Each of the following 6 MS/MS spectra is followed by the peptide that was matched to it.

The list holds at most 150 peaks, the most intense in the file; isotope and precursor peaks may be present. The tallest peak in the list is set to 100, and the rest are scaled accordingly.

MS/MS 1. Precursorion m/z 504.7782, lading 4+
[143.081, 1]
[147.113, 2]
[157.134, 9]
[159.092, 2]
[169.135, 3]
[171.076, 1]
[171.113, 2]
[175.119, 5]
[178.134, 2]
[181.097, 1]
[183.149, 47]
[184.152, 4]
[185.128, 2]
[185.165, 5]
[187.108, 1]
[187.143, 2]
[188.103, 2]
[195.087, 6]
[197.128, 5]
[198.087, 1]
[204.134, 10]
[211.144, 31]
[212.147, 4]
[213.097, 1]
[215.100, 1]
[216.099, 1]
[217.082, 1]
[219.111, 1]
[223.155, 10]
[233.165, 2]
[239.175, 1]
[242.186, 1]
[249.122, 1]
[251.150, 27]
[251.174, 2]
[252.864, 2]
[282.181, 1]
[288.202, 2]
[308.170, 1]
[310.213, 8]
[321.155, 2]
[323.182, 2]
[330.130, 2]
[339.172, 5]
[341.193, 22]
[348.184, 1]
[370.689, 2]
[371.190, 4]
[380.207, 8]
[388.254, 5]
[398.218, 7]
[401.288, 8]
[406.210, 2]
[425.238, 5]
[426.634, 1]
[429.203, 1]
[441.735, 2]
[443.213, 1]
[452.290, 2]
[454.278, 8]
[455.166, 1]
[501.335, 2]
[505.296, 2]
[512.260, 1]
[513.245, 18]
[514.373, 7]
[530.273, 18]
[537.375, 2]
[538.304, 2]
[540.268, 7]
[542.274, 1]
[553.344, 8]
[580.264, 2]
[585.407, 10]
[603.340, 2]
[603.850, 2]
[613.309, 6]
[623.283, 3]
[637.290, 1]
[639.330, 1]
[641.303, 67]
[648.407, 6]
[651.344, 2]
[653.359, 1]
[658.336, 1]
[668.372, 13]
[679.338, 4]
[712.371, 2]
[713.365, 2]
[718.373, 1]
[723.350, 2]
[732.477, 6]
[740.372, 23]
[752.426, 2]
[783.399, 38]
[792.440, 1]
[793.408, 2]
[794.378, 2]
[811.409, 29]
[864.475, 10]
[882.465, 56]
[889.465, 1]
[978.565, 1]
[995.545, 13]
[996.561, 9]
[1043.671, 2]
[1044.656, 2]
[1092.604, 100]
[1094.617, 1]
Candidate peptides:
1. HLFDQVALPLVDDVLHGK, 99%
Precursor error: -0.2 ppm
Share of listed intensity explained: 77%
Bond coverage: 16 of 17
Residues the ladder does not order: H1-L2
Marked peaks: 147.113: y1, 204.134: y2, 341.193: y3, 454.278: y4, 553.344: y5, 668.372: y6, 783.399: y7, 882.465: y8, 441.735: y8^2+, 995.545: y9, 1092.604: y10, 752.426: y14^2+, 251.150: b2, 398.218: b3, 513.245: b4, 641.303: b5, 321.155: b5^2+, 740.372: b6, 370.689: b6^2+, 811.409: b7, 406.210: b7^2+, 187.108: y2-NH3, 323.182: y3-H2O, 651.344: y6-NH3, 380.207: b3-H2O, 723.350: b6-NH3, 794.378: b7-NH3, 223.155: a2, 613.309: a5, 157.134: internal AL-CO, 171.113: internal VA, 183.149: internal LP-CO, 185.128: internal AL, 195.087: internal HG, 211.144: internal LP, 282.181: internal ALP, 308.170: internal LHG, 310.213: internal PLV, 330.130: internal VDD, 425.238: internal PLVD, 443.213: internal LVDD, 540.268: internal PLVDD, 639.330: internal PLVDDV, 184.152: internal LP-CO 13C, 212.147: internal LP 13C

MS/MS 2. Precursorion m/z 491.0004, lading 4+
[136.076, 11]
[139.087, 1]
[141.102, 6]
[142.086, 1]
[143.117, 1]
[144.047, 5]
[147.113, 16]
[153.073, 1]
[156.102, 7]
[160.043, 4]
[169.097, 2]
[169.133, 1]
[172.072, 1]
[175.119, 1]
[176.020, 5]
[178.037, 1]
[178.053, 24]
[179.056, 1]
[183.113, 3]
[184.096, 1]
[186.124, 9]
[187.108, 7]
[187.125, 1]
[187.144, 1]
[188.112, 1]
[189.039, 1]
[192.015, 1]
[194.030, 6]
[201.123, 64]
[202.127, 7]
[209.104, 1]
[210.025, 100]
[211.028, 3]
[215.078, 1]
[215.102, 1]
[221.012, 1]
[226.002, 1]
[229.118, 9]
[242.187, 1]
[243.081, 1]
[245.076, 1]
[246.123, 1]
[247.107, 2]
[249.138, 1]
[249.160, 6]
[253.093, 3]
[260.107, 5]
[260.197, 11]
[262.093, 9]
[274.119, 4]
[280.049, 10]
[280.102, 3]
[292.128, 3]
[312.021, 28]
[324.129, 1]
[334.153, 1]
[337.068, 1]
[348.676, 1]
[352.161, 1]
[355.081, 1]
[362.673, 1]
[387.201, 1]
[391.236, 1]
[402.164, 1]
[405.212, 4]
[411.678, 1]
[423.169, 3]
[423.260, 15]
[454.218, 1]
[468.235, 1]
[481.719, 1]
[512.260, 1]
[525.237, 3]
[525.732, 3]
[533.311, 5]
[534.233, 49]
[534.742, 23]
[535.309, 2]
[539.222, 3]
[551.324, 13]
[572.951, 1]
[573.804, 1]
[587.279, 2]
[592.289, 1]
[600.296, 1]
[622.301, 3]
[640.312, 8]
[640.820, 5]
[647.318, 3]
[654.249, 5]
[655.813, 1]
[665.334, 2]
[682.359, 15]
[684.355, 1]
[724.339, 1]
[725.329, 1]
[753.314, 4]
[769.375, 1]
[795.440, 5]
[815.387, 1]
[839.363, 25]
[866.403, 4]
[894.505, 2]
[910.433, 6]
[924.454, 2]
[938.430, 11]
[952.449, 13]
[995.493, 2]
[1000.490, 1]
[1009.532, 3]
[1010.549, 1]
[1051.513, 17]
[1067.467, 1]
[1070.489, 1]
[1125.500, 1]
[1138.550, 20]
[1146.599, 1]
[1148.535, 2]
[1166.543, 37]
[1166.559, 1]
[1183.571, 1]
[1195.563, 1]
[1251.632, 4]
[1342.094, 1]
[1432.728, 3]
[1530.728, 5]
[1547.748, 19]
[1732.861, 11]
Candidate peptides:
1. DIGKDSQAHDVLMQYLK, 99%
Precursor error: +0.0 ppm
Share of listed intensity explained: 50%
Bond coverage: 12 of 16
Residues the ladder does not order: D1-I2, G3-K4, S6-A8
Marked peaks: 147.113: y1, 260.197: y2, 423.260: y3, 551.324: y4, 682.359: y5, 795.440: y6, 894.505: y7, 1009.532: y8, 1146.599: y9, 573.804: y9^2+, 1432.728: y12, 1547.748: y13, 1732.861: y15, 229.118: b2, 815.387: b8, 952.449: b9, 1067.467: b10, 534.233: b10^2+, 1166.543: b11, 640.312: b12^2+, 242.187: y2-H2O, 533.311: y4-H2O, 665.334: y5-NH3, 1530.728: y13-NH3, 525.237: b10-H2O^2+, 525.732: b10-NH3^2+, 1148.535: b11-H2O, 201.123: a2, 924.454: a9, 1138.550: a11, 186.124: internal GK, 187.108: internal DV-CO, 209.104: internal AH, 215.102: internal DV, 253.093: internal HD, 260.107: internal MQ, 292.128: internal QY, 324.129: internal AHD, 352.161: internal HDV, 402.164: internal DSQA, 405.212: internal QYL, 423.169: internal MQY, 136.076: Imm-Y, 187.125: internal GK 13C, 188.112: internal DV-CO 13C, 202.127: a2 13C

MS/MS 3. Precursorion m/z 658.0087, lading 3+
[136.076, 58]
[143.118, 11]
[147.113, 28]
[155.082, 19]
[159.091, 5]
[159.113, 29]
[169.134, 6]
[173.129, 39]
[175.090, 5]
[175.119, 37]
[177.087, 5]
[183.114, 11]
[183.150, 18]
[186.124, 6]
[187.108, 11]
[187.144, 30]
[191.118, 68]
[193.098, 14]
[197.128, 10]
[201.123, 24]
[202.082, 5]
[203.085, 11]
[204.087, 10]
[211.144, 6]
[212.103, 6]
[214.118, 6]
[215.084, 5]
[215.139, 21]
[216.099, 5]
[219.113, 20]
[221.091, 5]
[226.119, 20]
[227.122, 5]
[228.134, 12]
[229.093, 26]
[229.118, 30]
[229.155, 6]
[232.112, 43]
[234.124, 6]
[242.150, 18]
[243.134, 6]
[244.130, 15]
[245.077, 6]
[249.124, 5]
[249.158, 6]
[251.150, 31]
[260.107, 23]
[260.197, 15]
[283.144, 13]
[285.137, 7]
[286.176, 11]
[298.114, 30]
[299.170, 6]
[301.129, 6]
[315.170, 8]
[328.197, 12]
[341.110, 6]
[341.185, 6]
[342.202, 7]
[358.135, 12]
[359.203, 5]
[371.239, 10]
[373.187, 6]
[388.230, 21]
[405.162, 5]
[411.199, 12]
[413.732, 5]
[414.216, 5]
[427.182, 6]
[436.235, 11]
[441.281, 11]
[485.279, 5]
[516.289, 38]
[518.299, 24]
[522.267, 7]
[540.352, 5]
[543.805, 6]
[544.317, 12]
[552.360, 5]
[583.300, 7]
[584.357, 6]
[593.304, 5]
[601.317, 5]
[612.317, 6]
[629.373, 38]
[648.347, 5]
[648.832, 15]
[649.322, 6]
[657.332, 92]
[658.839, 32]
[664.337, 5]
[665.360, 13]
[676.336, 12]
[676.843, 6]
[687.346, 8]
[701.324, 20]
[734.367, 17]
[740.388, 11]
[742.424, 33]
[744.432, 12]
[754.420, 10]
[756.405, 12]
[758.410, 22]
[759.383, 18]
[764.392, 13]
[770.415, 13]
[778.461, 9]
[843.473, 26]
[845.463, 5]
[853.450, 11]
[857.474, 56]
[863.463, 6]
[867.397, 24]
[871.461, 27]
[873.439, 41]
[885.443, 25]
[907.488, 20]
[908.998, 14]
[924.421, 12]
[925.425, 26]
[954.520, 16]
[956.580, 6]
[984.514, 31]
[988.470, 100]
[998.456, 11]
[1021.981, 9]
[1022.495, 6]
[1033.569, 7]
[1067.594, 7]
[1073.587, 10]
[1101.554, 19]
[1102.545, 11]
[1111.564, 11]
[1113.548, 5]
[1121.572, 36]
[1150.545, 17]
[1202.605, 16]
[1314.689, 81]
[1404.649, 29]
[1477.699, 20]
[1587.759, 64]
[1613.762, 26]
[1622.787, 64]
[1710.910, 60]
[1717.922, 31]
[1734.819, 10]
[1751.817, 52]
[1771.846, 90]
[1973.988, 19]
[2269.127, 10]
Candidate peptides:
1. LHKDYITIDDELQNVR, 99%
Precursor error: -1.0 ppm
Share of listed intensity explained: 20%
Bond coverage: 10 of 15
Residues the ladder does not order: L1-H2, K3-I6, N14-V15
Marked peaks: 175.119: y1, 388.230: y3, 516.289: y4, 629.373: y5, 758.410: y6, 873.439: y7, 988.470: y8, 1101.554: y9, 1202.605: y10, 251.150: b2, 770.415: b6, 871.461: b7, 436.235: b7^2+, 853.450: b7-H2O, 742.424: a6, 843.473: a7, 136.076: Imm-Y

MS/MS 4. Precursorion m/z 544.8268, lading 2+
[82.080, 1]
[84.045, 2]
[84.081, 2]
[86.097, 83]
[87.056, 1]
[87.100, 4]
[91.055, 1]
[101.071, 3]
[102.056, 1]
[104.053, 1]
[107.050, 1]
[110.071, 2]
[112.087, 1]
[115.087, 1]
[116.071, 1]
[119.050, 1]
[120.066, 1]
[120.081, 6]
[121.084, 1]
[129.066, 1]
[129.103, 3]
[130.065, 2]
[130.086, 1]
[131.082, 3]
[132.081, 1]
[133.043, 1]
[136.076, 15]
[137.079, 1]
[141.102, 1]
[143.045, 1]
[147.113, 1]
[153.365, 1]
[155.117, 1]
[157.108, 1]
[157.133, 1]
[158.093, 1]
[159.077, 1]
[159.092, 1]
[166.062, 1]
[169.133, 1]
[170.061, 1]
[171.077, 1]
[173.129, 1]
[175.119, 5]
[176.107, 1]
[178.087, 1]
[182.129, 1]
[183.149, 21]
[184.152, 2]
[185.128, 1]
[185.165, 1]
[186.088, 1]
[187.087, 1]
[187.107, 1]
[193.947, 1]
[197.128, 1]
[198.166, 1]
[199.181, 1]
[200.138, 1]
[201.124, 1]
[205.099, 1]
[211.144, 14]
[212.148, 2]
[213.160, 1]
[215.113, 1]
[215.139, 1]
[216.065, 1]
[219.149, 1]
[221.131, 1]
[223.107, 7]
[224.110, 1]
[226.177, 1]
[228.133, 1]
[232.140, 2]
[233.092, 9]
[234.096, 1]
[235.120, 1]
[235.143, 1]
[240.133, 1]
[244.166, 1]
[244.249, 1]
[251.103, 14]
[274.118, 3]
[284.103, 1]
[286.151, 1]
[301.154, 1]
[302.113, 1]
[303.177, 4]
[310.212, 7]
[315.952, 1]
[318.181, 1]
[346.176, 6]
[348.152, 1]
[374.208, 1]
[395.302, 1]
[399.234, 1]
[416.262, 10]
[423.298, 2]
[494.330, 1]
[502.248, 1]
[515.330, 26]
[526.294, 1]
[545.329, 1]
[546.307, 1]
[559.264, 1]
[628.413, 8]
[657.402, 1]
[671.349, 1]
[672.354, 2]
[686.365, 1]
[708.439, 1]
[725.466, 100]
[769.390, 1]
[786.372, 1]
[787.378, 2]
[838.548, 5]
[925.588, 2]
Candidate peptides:
1. YSIPIVIAGR, 99%
Precursor error: +0.1 ppm
Share of listed intensity explained: 86%
Bond coverage: 9 of 9
Residues the ladder does not order: none
Marked peaks: 175.119: y1, 232.140: y2, 303.177: y3, 416.262: y4, 515.330: y5, 628.413: y6, 725.466: y7, 838.548: y8, 925.588: y9, 251.103: b2, 157.108: y1-H2O, 158.093: y1-NH3, 215.113: y2-NH3, 286.151: y3-NH3, 399.234: y4-NH3, 708.439: y7-NH3, 233.092: b2-H2O, 346.176: b3-H2O, 223.107: a2, 101.071: internal AG-CO, 129.066: internal AG, 157.133: internal IA-CO, 173.129: internal SI-CO, 183.149: internal IP-CO, 185.128: internal IA, 185.165: internal IV-CO, 201.124: internal SI, 211.144: internal IP, 213.160: internal IV, 310.212: internal PIV, 423.298: internal IPIV, 494.330: internal PIVIA, 86.097: Imm-L/I, 112.087: Imm-R-NH3, 136.076: Imm-Y, 87.100: Imm-L/I 13C, 137.079: Imm-Y 13C, 184.152: internal IP-CO 13C, 212.148: internal IP 13C, 224.110: a2 13C, 234.096: b2-H2O 13C

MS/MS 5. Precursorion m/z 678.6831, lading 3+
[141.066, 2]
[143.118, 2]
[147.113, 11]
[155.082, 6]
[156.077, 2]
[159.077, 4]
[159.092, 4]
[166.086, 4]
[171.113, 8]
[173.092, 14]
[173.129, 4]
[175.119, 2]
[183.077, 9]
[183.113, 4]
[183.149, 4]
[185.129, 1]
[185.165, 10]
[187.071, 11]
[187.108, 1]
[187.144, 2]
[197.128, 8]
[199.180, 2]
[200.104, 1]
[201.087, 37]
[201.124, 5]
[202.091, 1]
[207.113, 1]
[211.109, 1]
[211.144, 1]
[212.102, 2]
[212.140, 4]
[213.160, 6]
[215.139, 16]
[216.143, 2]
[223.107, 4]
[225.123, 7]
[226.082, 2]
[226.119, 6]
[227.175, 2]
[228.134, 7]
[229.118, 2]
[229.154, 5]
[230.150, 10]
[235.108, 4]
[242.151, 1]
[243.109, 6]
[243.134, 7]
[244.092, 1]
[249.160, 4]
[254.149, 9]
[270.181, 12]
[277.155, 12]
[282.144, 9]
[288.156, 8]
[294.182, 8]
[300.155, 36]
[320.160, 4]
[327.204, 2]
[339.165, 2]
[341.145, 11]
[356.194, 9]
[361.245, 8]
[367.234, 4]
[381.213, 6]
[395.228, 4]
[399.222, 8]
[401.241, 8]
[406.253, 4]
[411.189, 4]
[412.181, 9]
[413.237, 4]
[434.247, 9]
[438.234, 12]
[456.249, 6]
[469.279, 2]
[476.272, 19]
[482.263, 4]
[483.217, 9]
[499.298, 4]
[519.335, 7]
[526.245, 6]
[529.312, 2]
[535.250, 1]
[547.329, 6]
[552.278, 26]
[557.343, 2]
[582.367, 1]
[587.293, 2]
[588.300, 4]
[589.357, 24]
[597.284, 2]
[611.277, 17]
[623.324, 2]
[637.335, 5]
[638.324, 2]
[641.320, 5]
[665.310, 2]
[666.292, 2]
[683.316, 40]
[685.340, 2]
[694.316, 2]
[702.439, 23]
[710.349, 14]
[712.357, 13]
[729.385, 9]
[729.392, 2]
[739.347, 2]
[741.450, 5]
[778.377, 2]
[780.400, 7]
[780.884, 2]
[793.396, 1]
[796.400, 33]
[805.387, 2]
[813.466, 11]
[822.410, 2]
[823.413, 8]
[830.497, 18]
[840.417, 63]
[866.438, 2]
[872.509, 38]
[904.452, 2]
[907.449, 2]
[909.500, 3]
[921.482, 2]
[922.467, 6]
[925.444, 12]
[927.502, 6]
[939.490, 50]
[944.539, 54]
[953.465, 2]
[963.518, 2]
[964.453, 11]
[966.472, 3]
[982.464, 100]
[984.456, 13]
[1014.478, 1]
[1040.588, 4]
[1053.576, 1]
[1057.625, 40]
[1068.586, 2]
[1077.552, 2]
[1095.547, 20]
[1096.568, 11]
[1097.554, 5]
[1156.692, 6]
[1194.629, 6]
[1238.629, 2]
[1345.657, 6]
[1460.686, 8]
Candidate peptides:
1. TKPQDAAQVLGELMNGSFK, 99%
Precursor error: +1.1 ppm
Share of listed intensity explained: 45%
Bond coverage: 16 of 18
Residues the ladder does not order: T1-K2, D5-A6
Marked peaks: 147.113: y1, 294.182: y2, 381.213: y3, 438.234: y4, 552.278: y5, 683.316: y6, 796.400: y7, 925.444: y8, 982.464: y9, 1095.547: y10, 1194.629: y11, 230.150: b2, 327.204: b3, 228.134: b4^2+, 641.320: b6, 712.357: b7, 840.417: b8, 939.490: b9, 1238.629: b12, 277.155: y2-NH3, 211.109: y4-NH3^2+, 535.250: y5-NH3, 665.310: y6-H2O, 666.292: y6-NH3, 964.453: y9-H2O, 212.140: b2-H2O, 822.410: b8-H2O, 921.482: b9-H2O, 922.467: b9-NH3, 270.181: internal VLG, 282.144: internal LGE-H2O, 300.155: internal LGE, 341.145: internal PQD, 399.222: internal VLGE, 412.181: internal PQDA, 413.237: internal LGEL, 483.217: internal PQDAA, 611.277: internal PQDAAQ

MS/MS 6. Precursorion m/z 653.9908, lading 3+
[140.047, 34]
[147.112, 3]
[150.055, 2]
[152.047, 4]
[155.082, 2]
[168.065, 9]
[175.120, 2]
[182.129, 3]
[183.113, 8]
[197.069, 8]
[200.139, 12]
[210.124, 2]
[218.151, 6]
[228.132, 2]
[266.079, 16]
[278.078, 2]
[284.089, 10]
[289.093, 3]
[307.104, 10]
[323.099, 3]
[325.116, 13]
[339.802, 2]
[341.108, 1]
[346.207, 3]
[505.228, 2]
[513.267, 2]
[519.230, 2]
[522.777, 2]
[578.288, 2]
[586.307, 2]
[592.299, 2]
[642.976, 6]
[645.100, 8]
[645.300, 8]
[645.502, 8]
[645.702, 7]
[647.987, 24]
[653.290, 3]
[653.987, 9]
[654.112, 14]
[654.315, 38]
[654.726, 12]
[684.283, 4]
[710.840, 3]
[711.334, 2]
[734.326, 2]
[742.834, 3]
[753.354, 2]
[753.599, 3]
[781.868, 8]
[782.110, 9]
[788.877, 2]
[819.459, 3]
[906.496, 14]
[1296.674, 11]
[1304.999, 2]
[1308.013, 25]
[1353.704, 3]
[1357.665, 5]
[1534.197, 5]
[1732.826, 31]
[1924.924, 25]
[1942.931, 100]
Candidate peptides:
1. QVSC[Carbamidomethyl]KGEGAHSSSSVLQAK, 90%
Precursor error: +1.3 ppm
Share of listed intensity explained: 21%
Bond coverage: 8 of 18
Residues the ladder does not order: Q1-V2, S3-K5, G6-E7, G8-H10, S12-L16
Marked peaks: 147.112: y1, 218.151: y2, 346.207: y3, 819.459: y8, 906.496: y9, 586.307: y12^2+, 1357.665: y14, 1732.826: y17, 228.132: b2, 513.267: y10-H2O^2+, 210.124: b2-H2O, 519.230: b10-NH3^2+, 742.834: b15-NH3^2+, 200.139: a2, 647.987: p-H2O^3+, 653.987: p^3+

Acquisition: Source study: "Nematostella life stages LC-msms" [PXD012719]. The sample analysed here came from Nematostella vectensis. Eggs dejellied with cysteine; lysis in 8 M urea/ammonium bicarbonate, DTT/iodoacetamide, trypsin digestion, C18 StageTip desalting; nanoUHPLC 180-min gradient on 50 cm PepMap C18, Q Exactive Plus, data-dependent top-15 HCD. Peptides were produced with trypsin as the protease. Fragment peaks have been charge-reduced to 1+ wherever their charge could be determined.